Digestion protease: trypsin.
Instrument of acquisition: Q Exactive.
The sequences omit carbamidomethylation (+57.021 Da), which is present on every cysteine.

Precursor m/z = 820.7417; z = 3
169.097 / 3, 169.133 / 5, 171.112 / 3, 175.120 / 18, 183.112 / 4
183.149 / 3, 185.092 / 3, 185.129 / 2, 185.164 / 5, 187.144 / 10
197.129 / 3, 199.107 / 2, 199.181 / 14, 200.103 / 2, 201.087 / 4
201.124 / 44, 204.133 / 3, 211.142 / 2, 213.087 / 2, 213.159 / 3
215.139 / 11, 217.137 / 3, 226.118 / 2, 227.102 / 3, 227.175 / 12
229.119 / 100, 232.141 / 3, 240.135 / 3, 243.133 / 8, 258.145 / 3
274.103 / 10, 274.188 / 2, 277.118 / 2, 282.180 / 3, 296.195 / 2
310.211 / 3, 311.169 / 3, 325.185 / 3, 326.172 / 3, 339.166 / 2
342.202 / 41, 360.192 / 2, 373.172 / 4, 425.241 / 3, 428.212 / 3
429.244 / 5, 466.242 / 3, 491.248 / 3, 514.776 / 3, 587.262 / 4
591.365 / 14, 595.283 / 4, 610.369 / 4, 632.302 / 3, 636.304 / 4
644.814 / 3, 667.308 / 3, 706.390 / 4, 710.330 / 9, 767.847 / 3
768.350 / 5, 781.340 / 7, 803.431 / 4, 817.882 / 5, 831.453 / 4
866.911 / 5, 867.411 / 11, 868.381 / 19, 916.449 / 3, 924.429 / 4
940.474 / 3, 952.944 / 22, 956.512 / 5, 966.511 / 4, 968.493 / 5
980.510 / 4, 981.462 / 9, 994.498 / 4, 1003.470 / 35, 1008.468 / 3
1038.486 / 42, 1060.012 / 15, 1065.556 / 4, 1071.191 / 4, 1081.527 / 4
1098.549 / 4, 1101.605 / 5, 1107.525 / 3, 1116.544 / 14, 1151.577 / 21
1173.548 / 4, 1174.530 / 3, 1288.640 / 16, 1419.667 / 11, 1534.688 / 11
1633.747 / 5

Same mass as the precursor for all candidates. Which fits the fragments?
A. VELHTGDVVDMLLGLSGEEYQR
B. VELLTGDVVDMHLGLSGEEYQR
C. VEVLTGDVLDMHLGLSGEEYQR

Answer: B

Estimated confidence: 0.99
Matched peaks: internal-LG 171.11, y1 175.12, internal-LT-CO 187.14, internal-LT-H2O 197.13, internal-LL-CO 199.18, a2 201.12, internal-LT 215.14, internal-LL 227.18, b2 229.12, internal-GLS-H2O 240.14, internal-EL 243.13, internal-GLS 258.15, internal-TGD 274.10, b3 342.20, internal-TGDV 373.17, y3 466.24, y4 595.28, y11-NH3++ 636.30, y11++ 644.81, y12++ 710.33, y13++ 767.85, y13++ iso1 768.35, y6 781.34, y15++ 866.91, y7 868.38, y16++ 924.43, y17++ 952.94, y8 981.46, y18++ 1003.47, y9 1038.49, y19++ 1060.01, y20-H2O++ 1107.53, y20++ 1116.54, y10 1151.58, y11 1288.64, y12 1419.67, y13 1534.69, y14 1633.75